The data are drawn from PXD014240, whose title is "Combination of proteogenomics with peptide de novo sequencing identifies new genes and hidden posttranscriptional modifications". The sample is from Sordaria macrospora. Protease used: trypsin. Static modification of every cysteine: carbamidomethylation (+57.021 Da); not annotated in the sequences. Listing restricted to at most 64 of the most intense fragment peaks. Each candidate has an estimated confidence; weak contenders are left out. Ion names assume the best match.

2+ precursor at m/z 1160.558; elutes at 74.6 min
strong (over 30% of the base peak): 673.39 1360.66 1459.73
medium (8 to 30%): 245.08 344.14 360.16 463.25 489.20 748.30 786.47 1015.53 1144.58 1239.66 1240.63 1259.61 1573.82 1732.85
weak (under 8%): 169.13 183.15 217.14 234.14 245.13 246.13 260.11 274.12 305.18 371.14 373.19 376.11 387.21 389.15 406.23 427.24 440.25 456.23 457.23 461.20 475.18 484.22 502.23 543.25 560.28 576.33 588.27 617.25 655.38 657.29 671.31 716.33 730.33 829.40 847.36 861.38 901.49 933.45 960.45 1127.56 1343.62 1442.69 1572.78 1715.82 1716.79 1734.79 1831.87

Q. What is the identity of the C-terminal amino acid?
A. K (lysine).

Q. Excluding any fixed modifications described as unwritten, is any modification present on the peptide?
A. No modification to report.

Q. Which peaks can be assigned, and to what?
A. 234.14 [y2] | 305.18 [y3] | 406.23 [y4] | 463.25 [y5] | 576.33 [y6] | 673.39 [y7] | 786.47 [y8] | 901.49 [y9] | 1015.53 [y10] | 1144.58 [y11] | 1259.61 [y12] | 1360.66 [y13] | 1459.73 [y14] | 1732.85 [y16] | 245.13 [b2] | 360.16 [b3] | 489.20 [b4] | 588.27 [b5] | 748.30 [b6] | 861.38 [b7] | 960.45 [b8] | 655.38 [y7-H2O] | 1127.56 [y11-NH3] | 1343.62 [y13-NH3] | 1442.69 [y14-NH3] | 1715.82 [y16-NH3] | 217.14 [a2] | 461.20 [a4] | 245.08 [internal DE] | 246.13 [internal CI-CO] | 260.11 [internal VC] | 274.12 [internal CI] | 344.14 [internal DEV] | 371.14 [internal EVC-H2O] | 373.19 [internal VCI] | 376.11 [internal MDE] | 389.15 [internal EVC] | 440.25 [internal PIGTA] | 475.18 [internal MDEV] | 502.23 [internal EVCI]

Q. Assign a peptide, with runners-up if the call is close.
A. LMDEVCIVTDENDLPIGTASK
Probability correct: 0.99

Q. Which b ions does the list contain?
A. b2, b3, b4, b5, b6, b7 and b8.